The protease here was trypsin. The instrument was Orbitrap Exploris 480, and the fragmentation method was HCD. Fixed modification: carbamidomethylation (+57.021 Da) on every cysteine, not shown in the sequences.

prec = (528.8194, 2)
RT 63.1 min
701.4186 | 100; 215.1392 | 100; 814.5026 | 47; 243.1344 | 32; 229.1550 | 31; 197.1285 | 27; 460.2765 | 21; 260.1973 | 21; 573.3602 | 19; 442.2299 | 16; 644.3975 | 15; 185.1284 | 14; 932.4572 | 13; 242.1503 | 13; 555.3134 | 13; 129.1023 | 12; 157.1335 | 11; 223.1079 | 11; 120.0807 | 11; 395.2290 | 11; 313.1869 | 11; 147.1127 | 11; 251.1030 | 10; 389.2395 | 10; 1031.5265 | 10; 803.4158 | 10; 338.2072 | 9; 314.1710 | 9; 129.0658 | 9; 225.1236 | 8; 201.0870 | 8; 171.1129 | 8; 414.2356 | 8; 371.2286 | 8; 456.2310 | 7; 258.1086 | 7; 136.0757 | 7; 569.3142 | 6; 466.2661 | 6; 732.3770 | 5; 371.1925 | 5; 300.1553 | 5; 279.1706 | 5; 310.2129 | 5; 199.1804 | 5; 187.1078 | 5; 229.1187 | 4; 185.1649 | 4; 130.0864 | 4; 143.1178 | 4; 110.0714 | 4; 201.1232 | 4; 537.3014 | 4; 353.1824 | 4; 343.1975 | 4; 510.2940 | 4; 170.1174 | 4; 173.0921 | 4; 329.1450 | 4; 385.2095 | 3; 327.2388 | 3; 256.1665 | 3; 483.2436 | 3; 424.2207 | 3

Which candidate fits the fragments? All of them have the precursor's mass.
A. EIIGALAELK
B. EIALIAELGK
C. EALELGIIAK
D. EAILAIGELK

A, which is EIIGALAELK. Tally of matched b and y ions: 9 for A, 4 for B, 3 for C and 5 for D.

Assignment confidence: 0.99
Interpreted peaks: y7 = 701.4186; a2 = 215.1392; y8 = 814.5026; b2 = 243.1344; y4 = 460.2765; y2 = 260.1973; y5 = 573.3602; y6 = 644.3975; int. IGA = 242.1503; y1-H2O = 129.1023; b4-H2O = 395.2290; int. GALA = 313.1869; y1 = 147.1127; y3 = 389.2395; b3-H2O = 338.2072; int. LAE = 314.1710; int. GA = 129.0658; b2-H2O = 225.1236; int. AE = 201.0870; int. IG = 171.1129; y3-H2O = 371.2286; b5-H2O = 466.2661; y1-NH3 = 130.0864; int. IG-CO = 143.1178; int. AE-CO = 173.0921
Likely also present: IAAEGLVEAYIHSGR, charge 3, m/z 529.28; its peaks: b2 = 185.1284; b3 = 256.1665; b4 = 385.2095; b5 = 442.2299; y4 = 456.2310; b6 = 555.3134; y5 = 569.3142; y6 = 732.3770; y7 = 803.4158; y8 = 932.4572; y9 = 1031.5265